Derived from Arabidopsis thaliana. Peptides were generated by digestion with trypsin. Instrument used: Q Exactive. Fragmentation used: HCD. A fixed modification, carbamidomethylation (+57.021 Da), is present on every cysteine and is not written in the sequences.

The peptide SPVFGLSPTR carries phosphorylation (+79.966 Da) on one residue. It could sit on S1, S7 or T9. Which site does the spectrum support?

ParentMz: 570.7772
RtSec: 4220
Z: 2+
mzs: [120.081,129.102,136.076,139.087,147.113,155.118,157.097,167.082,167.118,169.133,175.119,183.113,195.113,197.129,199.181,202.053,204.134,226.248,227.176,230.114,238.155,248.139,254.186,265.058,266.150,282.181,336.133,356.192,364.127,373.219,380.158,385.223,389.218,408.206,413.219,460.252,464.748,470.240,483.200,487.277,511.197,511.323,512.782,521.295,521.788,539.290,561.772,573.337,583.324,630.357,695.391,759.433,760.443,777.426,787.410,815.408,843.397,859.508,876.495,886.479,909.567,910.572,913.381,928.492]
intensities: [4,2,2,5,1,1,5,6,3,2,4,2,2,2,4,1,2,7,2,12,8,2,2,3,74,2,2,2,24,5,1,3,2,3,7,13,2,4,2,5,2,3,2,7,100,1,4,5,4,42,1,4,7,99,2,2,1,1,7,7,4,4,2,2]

The site is S1: S(ph)PVFGLSPTR. b3 at 364.127, y6 at 630.357 and y7 at 777.426: consistent with S1, not with S7. Putting the modification on S1 matches b3 at 364.127, y6 at 630.357 and y7 at 777.426; putting it on T9 does not.

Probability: 99%
Matched peaks: [(120.081, "imm F"), (167.082, "b2-H3PO4"), (169.133, "int(PV-CO)"), (175.119, "y1"), (197.129, "int(PV)"), (265.058, "b2"), (266.150, "b3-H3PO4"), (336.133, "a3"), (356.192, "y3-NH3"), (364.127, "b3"), (373.219, "y3"), (389.218, "y7 2+"), (413.219, "b4-H3PO4"), (460.252, "y4"), (470.240, "b5-H3PO4"), (483.200, "a4"), (487.277, "y9 2+"), (511.197, "b4"), (521.788, "parent-H3PO4 2+"), (561.772, "parent-H2O 2+"), (573.337, "y5"), (583.324, "b6-H3PO4"), (630.357, "y6"), (777.426, "y7"), (876.495, "y8")]